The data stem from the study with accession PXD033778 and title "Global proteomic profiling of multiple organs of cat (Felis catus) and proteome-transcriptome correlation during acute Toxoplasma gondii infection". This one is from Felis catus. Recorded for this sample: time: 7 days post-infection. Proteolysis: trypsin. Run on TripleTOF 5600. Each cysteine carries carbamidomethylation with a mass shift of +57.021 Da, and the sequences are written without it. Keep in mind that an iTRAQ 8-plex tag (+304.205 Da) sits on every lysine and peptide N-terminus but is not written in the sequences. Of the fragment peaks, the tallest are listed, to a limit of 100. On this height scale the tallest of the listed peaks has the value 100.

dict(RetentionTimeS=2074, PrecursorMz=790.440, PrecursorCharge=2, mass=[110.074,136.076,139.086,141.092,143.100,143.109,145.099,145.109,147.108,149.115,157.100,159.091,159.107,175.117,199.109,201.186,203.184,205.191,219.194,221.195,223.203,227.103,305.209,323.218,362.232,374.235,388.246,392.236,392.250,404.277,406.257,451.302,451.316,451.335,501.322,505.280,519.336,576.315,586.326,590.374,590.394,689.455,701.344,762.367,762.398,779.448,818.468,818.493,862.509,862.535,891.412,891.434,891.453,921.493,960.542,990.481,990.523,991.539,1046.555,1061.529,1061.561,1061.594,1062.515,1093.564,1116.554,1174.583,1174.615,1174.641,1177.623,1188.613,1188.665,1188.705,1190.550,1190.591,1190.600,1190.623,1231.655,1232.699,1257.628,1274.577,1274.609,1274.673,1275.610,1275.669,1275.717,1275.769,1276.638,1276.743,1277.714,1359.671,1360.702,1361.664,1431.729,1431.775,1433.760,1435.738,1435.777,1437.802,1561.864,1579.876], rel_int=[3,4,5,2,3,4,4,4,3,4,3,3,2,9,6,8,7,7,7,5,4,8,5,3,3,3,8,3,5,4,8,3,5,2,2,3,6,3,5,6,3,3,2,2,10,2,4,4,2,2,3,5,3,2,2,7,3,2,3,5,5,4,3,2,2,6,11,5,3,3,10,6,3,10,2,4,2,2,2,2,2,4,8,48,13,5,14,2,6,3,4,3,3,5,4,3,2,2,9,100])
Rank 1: TLAVEWASSGVR (0.90)
Monoisotopic mass: 1578.8673 Da
Bond coverage: 8 of 11
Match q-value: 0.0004
Taxon: Felis catus
Peak identities: {"prec": 1579.876, "y(11)": 1174.615, "y(7)": 762.398, "y(1)": 175.117, "b(1)": 406.257, "y(9)": 990.481, "b(3)": 590.374, "b(2)": 519.336, "y(8)": 891.434, "cleaved tag": 305.209, "y(10)": 1061.529, "b(5)": 818.493, "imm. W": 159.091, "y(5)": 505.280, "b(4)": 689.455, "y(6)": 576.315, "b(2)-H2O": 501.322, "b(9)-H2O": 1231.655}